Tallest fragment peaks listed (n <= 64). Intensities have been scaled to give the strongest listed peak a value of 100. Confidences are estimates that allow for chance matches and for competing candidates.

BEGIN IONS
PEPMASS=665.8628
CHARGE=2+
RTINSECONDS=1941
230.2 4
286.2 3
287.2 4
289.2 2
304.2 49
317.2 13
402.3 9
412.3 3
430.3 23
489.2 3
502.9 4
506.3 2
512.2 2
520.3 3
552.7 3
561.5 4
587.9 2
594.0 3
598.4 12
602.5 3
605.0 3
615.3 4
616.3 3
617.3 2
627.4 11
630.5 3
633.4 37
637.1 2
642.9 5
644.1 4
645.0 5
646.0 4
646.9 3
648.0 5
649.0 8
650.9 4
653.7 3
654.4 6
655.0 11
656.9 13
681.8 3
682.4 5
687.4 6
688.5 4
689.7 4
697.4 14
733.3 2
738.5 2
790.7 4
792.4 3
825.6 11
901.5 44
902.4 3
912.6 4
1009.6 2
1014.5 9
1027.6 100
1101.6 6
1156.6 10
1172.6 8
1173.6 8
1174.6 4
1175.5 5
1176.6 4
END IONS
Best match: [TMT6plex]-SLPAVQSDER
Conf.: 0.99
Could also be: none in contention
Mods: a TMT 6/10/11-plex tag on the N-terminus; Elemental formula: C53[13C]4H96N15[15N]O20; Intensity explained: 61%; Bonds covered: 8 of 9; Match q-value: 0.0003; Observed mass: 1329.711 Da; Residues whose order the peaks leave open: P3-A4
Ion assignments: 286.2 y2-H2O, 287.2 y2-NH3, 289.2 a1, 304.2 y2, 317.2 b1, 402.3 a2, 412.3 b2-H2O, 430.3 b2, 489.2 y4-NH3, 506.3 y4, 598.4 b4, 656.9 prec-H2O++, 697.4 b5, 733.3 y6, 825.6 b6, 901.5 y8, 902.4 y8 13C, 912.6 b7, 1009.6 b8-H2O, 1014.5 y9, 1027.6 b8, 1156.6 b9

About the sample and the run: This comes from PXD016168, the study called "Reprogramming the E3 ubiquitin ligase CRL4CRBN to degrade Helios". The sample comes from Homo sapiens. Experimental condition: run type: fraction series; strain: Jurkat; material: cells; health: T-cell acute lymphoblastic leukemia cell line; time: 4 hours; tmt channels: vehicle (DMSO) x3, ALV1 1 µM, ALV2 1 µM; fraction: 7. The peptides come from proteins digested with trypsin. Run on Orbitrap Fusion Lumos, fragmented with CID. The fragment scans are low resolution (about ±0.5 m/z).